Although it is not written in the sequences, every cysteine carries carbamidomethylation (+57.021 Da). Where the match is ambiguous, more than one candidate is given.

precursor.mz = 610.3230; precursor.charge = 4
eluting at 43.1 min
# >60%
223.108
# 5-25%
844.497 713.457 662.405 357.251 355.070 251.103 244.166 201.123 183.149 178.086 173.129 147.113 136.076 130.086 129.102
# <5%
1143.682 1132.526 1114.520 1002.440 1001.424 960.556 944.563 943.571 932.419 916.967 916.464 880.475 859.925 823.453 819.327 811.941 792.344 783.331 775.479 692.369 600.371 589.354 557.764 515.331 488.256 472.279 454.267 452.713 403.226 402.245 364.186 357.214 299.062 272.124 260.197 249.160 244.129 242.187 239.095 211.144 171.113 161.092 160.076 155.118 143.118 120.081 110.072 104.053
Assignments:
* 147.113 = y1
* 260.197 = y2
* 357.251 = y3
* 472.279 = y4
* 600.371 = y5
* 713.457 = y6
* 844.497 = y7
* 943.571 = y8
* 1143.682 = y10
* 692.369 = y18+++
* 251.103 = b2
* 364.186 = b3
* 129.102 = y1-H2O
* 130.086 = y1-NH3
* 242.187 = y2-H2O
* 454.267 = y4-H2O
* 223.108 = a2
* 173.129 = int. IS-CO
* 183.149 = int. PI-CO
* 201.123 = int. IS
* 211.144 = int. PI
* 244.129 = int. KD
* 357.214 = int. LKD
* 488.256 = int. MLKD
* 104.053 = Imm-M
* 110.072 = Imm-H
* 136.076 = Imm-Y
Ranked matches:
1. SYISTTYHNDISLVMLKDPIK [99%]
Formula: C110H176N26O34S
Calculated mass: 2437.2563 Da
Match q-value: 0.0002
Stretches of unproven order: S1-Y2, S4-I11, S12-L13

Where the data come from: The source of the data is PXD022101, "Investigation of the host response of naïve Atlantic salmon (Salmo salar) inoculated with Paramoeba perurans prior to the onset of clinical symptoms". The specimen is from Salmo salar. Proteins were cut into peptides with trypsin. Instrument used: Q Exactive. Fragmentation used: HCD.